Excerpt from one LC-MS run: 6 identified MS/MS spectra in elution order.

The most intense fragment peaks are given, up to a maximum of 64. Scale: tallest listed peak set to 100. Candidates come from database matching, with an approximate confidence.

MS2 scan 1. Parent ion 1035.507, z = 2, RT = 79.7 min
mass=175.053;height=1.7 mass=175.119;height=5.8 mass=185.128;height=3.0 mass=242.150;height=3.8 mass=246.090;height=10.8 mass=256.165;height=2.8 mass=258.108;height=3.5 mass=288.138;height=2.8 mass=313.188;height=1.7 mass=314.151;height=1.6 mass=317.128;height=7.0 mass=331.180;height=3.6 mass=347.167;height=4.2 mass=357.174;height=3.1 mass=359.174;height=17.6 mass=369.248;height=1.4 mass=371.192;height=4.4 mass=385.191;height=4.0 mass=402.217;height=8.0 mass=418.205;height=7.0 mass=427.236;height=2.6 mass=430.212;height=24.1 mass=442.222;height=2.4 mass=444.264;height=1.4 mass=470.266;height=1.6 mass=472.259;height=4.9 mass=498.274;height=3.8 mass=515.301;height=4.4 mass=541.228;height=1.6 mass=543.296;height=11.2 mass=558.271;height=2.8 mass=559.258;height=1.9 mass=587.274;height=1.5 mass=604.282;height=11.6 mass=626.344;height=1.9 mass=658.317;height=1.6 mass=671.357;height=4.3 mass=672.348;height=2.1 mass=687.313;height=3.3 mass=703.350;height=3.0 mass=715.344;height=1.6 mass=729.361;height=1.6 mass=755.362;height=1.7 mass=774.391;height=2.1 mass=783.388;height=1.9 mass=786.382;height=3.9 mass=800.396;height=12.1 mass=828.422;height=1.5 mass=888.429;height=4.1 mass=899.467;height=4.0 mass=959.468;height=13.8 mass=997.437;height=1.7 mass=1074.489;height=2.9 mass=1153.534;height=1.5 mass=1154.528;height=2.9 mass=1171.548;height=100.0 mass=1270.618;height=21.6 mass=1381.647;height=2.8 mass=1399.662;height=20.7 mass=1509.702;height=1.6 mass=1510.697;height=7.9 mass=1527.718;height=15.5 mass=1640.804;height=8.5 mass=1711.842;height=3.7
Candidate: ACALALQEVPDANAVWAGDR
Chance of being right: 90%
Assigned peaks: 175.119 -> y1+ +R, 347.167 -> y3+ +GD, 418.205 -> y4+ +A, 604.282 -> y5+ +W, 703.350 -> y6+ +V, 774.391 -> y7+ +A, 888.429 -> y8+ +N, 959.468 -> y9+ +A, 1074.489 -> y10+ +D, 1171.548 -> y11+ +P, 1270.618 -> y12+ +V, 1399.662 -> y13+ +E, 1527.718 -> y14+ +Q, 1640.804 -> y15+ +L, 1711.842 -> y16+ +A, 175.053 -> b2+ +AC, 246.090 -> b3+ +A, 359.174 -> b4+ +L, 430.212 -> b5+ +A, 543.296 -> b6+ +L, 671.357 -> b7+ +Q, 800.396 -> b8+ +E, 899.467 -> b9+ +V, 1153.534 -> y11-H2O+, 1154.528 -> y11-NH3+, 1381.647 -> y13-H2O+, 1509.702 -> y14-H2O+, 1510.697 -> y14-NH3+, 755.362 -> y14-H2O++, 331.180 -> a4+, 402.217 -> a5+, 515.301 -> a6+, 185.128 -> internal AL, 242.150 -> internal LQ, 256.165 -> internal ALA, 258.108 -> internal QE, 288.138 -> internal CAL, 313.188 -> internal ALQ, 357.174 -> internal QEV, 369.248 -> internal ALAL, 371.192 -> internal LQE

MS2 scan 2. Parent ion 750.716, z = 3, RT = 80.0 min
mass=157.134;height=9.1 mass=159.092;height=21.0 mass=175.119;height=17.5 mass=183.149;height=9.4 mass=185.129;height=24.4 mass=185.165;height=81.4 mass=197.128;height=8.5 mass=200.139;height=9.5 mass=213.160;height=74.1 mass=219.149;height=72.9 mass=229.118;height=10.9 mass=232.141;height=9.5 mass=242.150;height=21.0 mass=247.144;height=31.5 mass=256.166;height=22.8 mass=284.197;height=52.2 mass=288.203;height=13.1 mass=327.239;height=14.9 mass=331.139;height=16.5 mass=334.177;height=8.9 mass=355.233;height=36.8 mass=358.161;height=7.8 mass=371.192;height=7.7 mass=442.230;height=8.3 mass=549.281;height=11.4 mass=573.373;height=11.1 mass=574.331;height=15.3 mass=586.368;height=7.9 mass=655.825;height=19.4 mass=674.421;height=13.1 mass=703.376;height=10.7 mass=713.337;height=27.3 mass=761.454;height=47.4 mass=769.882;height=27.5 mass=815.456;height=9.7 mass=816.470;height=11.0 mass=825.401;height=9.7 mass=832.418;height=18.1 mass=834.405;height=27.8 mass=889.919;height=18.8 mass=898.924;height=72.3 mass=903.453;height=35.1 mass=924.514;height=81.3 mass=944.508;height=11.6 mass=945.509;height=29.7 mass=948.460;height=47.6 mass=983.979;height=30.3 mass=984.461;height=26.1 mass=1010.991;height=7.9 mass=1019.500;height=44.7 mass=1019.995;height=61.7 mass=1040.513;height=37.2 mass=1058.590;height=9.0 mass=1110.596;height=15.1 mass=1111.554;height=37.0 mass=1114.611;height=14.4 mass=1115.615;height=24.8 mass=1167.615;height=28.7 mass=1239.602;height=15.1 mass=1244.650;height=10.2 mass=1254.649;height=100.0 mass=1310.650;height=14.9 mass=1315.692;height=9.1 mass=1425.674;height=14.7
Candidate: VLAAVEELDAQAHAEEGALTGR
Chance of being right: 99%
Formula: C95H156N28O35; Matched intensity: 59%
Assigned peaks: 175.119 -> y1+ +R, 232.141 -> y2+ +G, 574.331 -> y6+, 703.376 -> y7+ +E, 832.418 -> y8+ +E, 903.453 -> y9+ +A, 1040.513 -> y10+ +H, 1111.554 -> y11+ +A, 1239.602 -> y12+ +Q, 1310.650 -> y13+ +A, 655.825 -> y13++, 1425.674 -> y14+ +D, 713.337 -> y14++, 769.882 -> y15++ +L, 834.405 -> y16++ +E, 898.924 -> y17++ +E, 948.460 -> y18++ +V, 983.979 -> y19++ +A, 1019.500 -> y20++ +A, 213.160 -> b2+ +VL, 284.197 -> b3+ +A, 355.233 -> b4+ +A, 825.401 -> y16-H2O++, 889.919 -> y17-H2O++, 1010.991 -> y20-NH3++, 185.165 -> a2+, 327.239 -> a4+, 157.134 -> internal LA-CO, 185.129 -> internal LA, 229.118 -> internal VE, 242.150 -> internal AAV, 256.166 -> internal LAA, 358.161 -> internal VEE, 371.192 -> internal AAVE, 1019.995 -> y20++ M+1

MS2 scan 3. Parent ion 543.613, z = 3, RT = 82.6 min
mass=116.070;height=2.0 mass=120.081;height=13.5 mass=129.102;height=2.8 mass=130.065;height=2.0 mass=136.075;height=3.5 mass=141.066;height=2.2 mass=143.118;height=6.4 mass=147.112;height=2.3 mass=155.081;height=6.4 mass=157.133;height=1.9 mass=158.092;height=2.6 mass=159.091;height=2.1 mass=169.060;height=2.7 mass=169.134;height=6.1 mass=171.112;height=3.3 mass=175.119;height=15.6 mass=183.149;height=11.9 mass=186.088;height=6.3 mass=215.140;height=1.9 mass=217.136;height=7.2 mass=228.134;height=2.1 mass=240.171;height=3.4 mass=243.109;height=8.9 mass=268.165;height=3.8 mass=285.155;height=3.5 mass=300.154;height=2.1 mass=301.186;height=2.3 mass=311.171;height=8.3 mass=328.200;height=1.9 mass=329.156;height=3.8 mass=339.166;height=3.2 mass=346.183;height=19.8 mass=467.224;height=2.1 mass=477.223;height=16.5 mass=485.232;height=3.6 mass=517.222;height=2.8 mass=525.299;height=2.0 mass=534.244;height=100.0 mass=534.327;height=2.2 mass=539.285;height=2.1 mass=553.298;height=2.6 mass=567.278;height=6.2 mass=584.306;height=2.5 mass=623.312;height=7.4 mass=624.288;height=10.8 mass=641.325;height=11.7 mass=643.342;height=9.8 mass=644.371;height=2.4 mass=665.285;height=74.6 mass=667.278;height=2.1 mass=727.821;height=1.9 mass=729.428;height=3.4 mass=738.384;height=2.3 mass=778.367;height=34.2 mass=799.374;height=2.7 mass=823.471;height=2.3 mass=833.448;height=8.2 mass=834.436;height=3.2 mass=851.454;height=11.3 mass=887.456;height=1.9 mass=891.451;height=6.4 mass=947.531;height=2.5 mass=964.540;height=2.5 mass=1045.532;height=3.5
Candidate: ANGLEVGPILMGMGNR
Chance of being right: 99%
Formula: C68H117N21O21S2; Matched intensity: 76%
Assigned peaks: 175.119 -> y1+ +R, 346.183 -> y3+ +GN, 477.223 -> y4+ +M, 534.244 -> y5+ +G, 665.285 -> y6+ +M, 778.367 -> y7+ +L, 891.451 -> y8+ +I, 1045.532 -> y10+ +GP, 186.088 -> b2+ +AN, 243.109 -> b3+ +G, 485.232 -> b5+ +LE, 584.306 -> b6+ +V, 641.325 -> b7+ +G, 738.384 -> b8+ +P, 851.454 -> b9+ +I, 964.540 -> b10+ +L, 329.156 -> y3-NH3+, 517.222 -> y5-NH3+, 169.060 -> b2-NH3+, 339.166 -> b4-NH3+, 467.224 -> b5-H2O+, 567.278 -> b6-NH3+, 623.312 -> b7-H2O+, 833.448 -> b9-H2O+, 834.436 -> b9-NH3+, 947.531 -> b10-NH3+, 158.092 -> a2+, 823.471 -> a9+, 143.118 -> internal GL-CO, 155.081 -> internal GP, 171.112 -> internal GL, 268.165 -> internal GPI, 285.155 -> internal NGL, 300.154 -> internal GLE

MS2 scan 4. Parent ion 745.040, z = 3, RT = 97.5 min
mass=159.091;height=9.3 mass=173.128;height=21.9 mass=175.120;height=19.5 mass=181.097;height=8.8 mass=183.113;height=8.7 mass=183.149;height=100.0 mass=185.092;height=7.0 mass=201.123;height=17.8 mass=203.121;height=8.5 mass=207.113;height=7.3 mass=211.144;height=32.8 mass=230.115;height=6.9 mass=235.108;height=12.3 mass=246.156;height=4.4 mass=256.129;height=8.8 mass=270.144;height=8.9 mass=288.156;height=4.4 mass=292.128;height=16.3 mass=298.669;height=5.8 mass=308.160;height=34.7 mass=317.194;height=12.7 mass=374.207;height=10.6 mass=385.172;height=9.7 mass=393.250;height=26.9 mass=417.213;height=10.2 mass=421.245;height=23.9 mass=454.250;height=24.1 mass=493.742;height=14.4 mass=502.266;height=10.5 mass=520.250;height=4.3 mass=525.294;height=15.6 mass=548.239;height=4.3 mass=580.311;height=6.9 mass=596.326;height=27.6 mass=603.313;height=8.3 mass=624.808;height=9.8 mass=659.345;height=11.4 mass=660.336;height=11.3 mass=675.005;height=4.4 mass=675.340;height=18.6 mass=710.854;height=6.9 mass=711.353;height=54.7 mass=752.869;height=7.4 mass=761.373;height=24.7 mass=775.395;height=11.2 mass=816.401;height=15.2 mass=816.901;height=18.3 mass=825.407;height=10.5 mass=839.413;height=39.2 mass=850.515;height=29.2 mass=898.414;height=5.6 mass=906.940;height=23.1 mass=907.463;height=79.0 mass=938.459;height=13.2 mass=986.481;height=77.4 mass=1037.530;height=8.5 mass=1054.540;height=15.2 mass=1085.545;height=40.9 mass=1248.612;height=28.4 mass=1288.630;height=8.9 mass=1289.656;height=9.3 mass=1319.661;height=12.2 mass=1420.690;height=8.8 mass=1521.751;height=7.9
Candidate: [Gln->pyro-Glu]-QVPIYQTTAYVFQDAAHAAR
Chance of being right: 99%
Formula: C102H149N27O30; Matched intensity: 71%
Assigned peaks: 175.120 -> y1+ +R, 246.156 -> y2+ +A, 317.194 -> y3+ +A, 454.250 -> y4+ +H, 525.294 -> y5+ +A, 596.326 -> y6+ +A, 298.669 -> y6++, 711.353 -> y7+ +D, 839.413 -> y8+ +Q, 986.481 -> y9+ +F, 493.742 -> y9++, 1085.545 -> y10+ +V, 1248.612 -> y11+ +Y, 624.808 -> y11++, 1319.661 -> y12+ +A, 660.336 -> y12++, 1420.690 -> y13+ +T, 710.854 -> y13++, 1521.751 -> y14+ +T, 761.373 -> y14++, 825.407 -> y15++ +Q, 906.940 -> y16++ +Y, 675.005 -> y18+++ +PI, 308.160 -> b3+ +[Gln->pyro-Glu]-QVP, 421.245 -> b4+ +I, 752.869 -> y14-NH3++, 816.401 -> y15-H2O++, 816.901 -> y15-NH3++, 898.414 -> y16-NH3++, 183.113 -> a2+, 393.250 -> a4+, 183.149 -> internal PI-CO, 207.113 -> internal AY-CO, 211.144 -> internal PI, 230.115 -> internal QT, 235.108 -> internal AY, 292.128 -> internal YQ, 374.207 -> internal PIY, 502.266 -> internal PIYQ, 603.313 -> internal PIYQT

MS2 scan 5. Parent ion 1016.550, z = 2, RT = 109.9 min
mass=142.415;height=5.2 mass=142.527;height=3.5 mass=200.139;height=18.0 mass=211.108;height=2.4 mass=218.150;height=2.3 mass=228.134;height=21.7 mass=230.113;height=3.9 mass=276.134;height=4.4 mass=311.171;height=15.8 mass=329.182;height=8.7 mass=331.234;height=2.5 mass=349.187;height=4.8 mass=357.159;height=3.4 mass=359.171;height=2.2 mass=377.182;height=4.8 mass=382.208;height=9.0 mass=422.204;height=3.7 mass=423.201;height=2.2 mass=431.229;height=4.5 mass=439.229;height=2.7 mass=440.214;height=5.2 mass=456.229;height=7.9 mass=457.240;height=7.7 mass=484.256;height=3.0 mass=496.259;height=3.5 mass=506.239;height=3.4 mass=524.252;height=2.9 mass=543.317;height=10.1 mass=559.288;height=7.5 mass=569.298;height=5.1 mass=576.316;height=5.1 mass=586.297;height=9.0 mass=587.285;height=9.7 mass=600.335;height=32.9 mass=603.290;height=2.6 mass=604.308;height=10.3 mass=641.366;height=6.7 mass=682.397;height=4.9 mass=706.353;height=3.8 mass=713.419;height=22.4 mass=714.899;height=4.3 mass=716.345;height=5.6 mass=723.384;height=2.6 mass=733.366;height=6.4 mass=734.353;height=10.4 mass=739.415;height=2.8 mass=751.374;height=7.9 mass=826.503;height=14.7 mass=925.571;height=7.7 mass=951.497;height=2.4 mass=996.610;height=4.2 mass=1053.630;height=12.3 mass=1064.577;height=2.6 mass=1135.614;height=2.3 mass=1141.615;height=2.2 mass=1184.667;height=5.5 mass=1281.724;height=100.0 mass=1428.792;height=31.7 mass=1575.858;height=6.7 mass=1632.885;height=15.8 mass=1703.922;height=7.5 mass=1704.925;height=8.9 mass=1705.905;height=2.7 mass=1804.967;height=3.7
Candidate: NLTAGFFPMGAVILGPDLAK
Chance of being right: 99%
Formula: C95H150N22O25S; Matched intensity: 85%
Assigned peaks: 218.150 -> y2+ +AK, 331.234 -> y3+ +L, 543.317 -> y5+ +PD, 600.335 -> y6+ +G, 713.419 -> y7+ +L, 826.503 -> y8+ +I, 925.571 -> y9+ +V, 996.610 -> y10+ +A, 1053.630 -> y11+ +G, 1184.667 -> y12+ +M, 1281.724 -> y13+ +P, 641.366 -> y13++, 1428.792 -> y14+ +F, 714.899 -> y14++, 1575.858 -> y15+ +F, 1632.885 -> y16+ +G, 1703.922 -> y17+ +A, 1804.967 -> y18+ +T, 228.134 -> b2+ +NL, 329.182 -> b3+ +T, 457.240 -> b5+ +AG, 604.308 -> b6+ +F, 751.374 -> b7+ +F, 211.108 -> b2-NH3+, 311.171 -> b3-H2O+, 382.208 -> b4-H2O+, 439.229 -> b5-H2O+, 440.214 -> b5-NH3+, 586.297 -> b6-H2O+, 587.285 -> b6-NH3+, 733.366 -> b7-H2O+, 734.353 -> b7-NH3+, 200.139 -> a2+, 576.316 -> a6+, 723.384 -> a7+, 230.113 -> internal TAG, 276.134 -> internal AGF, 357.159 -> internal PMGA, 377.182 -> internal TAGF, 423.201 -> internal AGFF, 456.229 -> internal PMGAV, 1704.925 -> y17+ M+1

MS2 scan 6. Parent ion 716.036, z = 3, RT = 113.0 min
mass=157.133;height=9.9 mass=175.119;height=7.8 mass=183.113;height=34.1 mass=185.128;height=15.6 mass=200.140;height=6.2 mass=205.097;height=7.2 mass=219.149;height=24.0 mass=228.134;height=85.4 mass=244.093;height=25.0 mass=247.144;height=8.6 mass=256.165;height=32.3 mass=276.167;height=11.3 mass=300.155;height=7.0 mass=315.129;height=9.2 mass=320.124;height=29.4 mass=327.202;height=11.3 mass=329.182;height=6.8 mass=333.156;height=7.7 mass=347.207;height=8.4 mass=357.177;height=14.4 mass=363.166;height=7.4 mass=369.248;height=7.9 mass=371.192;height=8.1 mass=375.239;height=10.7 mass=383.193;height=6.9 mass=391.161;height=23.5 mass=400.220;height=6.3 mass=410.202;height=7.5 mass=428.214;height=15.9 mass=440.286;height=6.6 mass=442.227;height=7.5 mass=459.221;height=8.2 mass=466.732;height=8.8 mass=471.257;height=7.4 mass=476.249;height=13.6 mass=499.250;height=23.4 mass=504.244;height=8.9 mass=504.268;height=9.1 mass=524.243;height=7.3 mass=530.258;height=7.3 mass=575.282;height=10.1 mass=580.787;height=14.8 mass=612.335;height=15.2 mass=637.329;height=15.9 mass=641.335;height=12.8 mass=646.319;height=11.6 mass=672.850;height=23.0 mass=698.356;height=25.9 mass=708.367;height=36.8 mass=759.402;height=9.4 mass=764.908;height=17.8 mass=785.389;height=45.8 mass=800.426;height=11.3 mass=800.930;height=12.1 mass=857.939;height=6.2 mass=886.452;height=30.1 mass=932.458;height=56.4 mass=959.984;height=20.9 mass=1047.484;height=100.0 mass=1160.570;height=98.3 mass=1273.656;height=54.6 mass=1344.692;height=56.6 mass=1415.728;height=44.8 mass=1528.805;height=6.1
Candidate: GAVFGDALAALLDFSGHEVTR
Chance of being right: 99%
Formula: C96H148N26O30; Matched intensity: 79%
Assigned peaks: 175.119 -> y1+ +R, 276.167 -> y2+ +T, 375.239 -> y3+ +V, 641.335 -> y5+ +HE, 698.356 -> y6+ +G, 785.389 -> y7+ +S, 932.458 -> y8+ +F, 466.732 -> y8++, 1047.484 -> y9+ +D, 524.243 -> y9++, 1160.570 -> y10+ +L, 580.787 -> y10++, 1273.656 -> y11+ +L, 637.329 -> y11++, 1344.692 -> y12+ +A, 672.850 -> y12++, 1415.728 -> y13+ +A, 708.367 -> y13++, 1528.805 -> y14+ +L, 764.908 -> y14++, 800.426 -> y15++ +A, 857.939 -> y16++ +D, 959.984 -> y18++ +FG, 228.134 -> b3+ +GAV, 200.140 -> a3+, 157.133 -> internal AL-CO, 185.128 -> internal AL, 205.097 -> internal FG, 219.149 -> internal VF-CO, 244.093 -> internal GDA, 247.144 -> internal VF, 256.165 -> internal ALA, 300.155 -> internal DAL, 320.124 -> internal FGD, 327.202 -> internal ALAA, 357.177 -> internal GDAL, 369.248 -> internal LAAL, 371.192 -> internal DALA, 391.161 -> internal FGDA, 800.930 -> y15++ M+1

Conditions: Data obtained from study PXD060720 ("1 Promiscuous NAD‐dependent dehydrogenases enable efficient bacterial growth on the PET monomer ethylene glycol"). Taxon: Paracoccus denitrificans SD1. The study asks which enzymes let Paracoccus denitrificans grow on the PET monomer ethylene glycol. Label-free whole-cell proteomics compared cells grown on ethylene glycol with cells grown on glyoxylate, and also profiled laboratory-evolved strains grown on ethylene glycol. The sample: material: cells. The digesting enzyme was trypsin. The spectra come from Orbitrap Exploris 480, and fragmentation was by HCD.